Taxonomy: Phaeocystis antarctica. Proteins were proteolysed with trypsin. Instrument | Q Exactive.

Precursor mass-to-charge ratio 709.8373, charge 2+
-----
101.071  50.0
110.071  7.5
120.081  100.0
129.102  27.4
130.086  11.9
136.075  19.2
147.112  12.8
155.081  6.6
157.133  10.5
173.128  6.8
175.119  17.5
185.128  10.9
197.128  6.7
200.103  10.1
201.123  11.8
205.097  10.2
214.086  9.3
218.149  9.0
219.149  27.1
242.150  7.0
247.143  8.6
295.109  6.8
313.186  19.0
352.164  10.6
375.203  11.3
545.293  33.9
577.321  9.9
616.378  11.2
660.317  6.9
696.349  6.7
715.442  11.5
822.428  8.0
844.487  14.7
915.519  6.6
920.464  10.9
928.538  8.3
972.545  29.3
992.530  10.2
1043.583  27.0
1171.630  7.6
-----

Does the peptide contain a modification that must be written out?
Yes, this peptide has oxidation on M4.

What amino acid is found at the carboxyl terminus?
Lysine, written K.

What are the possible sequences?
FGFM[Oxidation]FLDPTEAK (99%)

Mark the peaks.
ion	m/z
F immonium	120.081
y5	545.293
y1-H2O	129.102
y1	147.112
y1-NH3	130.086
y2-NH3	201.123
y8	920.464
b3	352.164
b2	205.097
y2	218.149
y6	660.317

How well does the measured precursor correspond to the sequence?
The error is +0.9 ppm relative to the theoretical m/z of 709.8367.

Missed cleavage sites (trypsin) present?
No.